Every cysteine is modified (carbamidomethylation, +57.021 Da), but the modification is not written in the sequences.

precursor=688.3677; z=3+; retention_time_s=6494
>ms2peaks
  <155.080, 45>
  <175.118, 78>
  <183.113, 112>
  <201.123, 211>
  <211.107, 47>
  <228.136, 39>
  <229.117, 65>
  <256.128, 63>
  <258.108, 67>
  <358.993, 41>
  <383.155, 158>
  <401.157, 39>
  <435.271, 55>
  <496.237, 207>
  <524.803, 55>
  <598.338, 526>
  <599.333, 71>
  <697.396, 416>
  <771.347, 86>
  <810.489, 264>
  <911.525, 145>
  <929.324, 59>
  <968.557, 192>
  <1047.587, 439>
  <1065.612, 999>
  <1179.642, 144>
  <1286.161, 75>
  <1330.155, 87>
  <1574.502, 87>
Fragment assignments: 155.080 internal-PG; 175.118 y1; 201.123 a2; 211.107 b2-H2O; 229.117 b2; 256.128 internal-PGT; 258.108 internal-ADA; 383.155 b4-H2O; 435.271 y3; 496.237 b5-H2O; 524.803 y9-NH3++; 598.338 y4; 697.396 y5; 771.347 b8; 810.489 y6; 911.525 y7; 968.557 y8; 1047.587 y9-H2O; 1065.612 y9; 1179.642 y10
Peptide call: EVGDLADAINPGTLVYFIR, 99%
Modifications: none
Theoretical neutral mass: 2062.0735 Da
Share of listed intensity explained: 88%
Cleavages seen: 11 of 18
Source protein: Palmitoyl-protein thioesterase 1 (SMACR_06304, A0A8S8ZCV6)
Protein's organism: Sordaria macrospora
Precursor neutral mass: 2062.081 Da
Residues the ladder does not order: E1-V2, G3-A8, F17-I18

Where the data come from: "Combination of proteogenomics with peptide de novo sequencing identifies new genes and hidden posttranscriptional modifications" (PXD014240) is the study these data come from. Origin (species): Sordaria macrospora. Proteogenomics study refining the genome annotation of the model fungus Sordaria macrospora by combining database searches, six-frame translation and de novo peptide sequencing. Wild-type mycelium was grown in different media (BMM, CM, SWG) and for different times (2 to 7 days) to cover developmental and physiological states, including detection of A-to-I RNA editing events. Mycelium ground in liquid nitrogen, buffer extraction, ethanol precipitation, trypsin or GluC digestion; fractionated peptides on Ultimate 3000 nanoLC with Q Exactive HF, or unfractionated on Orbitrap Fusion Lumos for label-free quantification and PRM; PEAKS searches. The sample: strain: R19027 (wild type); genotype: wild type; genome: PRJNA391581; material: mycelium; time: 7 days; medium: BMM liquid medium; method: trypsin digestion, pH 8. Peptides were generated by digestion with trypsin.